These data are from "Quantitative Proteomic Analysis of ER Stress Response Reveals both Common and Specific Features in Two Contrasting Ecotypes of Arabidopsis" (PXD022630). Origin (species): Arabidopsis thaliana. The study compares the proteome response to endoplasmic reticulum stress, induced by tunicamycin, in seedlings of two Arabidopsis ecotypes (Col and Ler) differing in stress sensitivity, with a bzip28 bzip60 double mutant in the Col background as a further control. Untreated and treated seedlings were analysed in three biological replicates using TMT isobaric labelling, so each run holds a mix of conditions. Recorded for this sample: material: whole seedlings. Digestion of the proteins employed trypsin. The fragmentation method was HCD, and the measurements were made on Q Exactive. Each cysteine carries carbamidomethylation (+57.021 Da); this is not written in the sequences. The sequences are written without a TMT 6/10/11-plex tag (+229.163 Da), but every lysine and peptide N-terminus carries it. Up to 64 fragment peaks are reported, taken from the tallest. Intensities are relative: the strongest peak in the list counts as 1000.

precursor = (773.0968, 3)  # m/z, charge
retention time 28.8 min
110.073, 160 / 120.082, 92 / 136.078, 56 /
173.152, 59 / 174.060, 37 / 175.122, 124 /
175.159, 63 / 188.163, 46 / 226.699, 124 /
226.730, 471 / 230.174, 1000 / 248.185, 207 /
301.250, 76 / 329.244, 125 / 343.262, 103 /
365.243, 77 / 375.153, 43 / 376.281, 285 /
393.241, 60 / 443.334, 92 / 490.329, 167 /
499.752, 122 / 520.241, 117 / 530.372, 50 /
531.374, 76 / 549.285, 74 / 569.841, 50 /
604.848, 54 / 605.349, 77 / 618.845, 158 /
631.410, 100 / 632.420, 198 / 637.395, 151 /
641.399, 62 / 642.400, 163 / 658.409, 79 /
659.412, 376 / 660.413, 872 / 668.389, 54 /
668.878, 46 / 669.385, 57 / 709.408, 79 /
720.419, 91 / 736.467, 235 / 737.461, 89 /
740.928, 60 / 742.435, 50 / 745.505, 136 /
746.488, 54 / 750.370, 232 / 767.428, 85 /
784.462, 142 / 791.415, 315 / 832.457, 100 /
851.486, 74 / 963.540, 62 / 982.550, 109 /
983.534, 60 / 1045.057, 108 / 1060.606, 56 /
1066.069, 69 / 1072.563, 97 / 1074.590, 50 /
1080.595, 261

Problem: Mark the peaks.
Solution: 376.28 is y1; 490.33 is y2; 637.40 is y3; 736.47 is y4; 851.49 is y5; 982.55 is y6; 784.46 is y9^2+; 393.24 is b1; 750.37 is b4; 618.85 is b6^2+; 668.39 is b7^2+; 791.42 is b9^2+; 365.24 is a1; 767.43 is precursor-17^3+; 120.08 is immonium F; 136.08 is immonium Y; 230.17 is tag ion; 737.46 is y4 13C

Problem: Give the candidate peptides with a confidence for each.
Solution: YQNDKEVMDVFNK
Probability correct: 99%

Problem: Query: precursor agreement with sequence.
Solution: Theoretical m/z = 773.0870, thus error = +12.6 ppm.

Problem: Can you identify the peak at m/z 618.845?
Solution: Assignment for m/z 618.845: b6^2+, i.e. the first 6 residues (YQNDKE), charge 2+.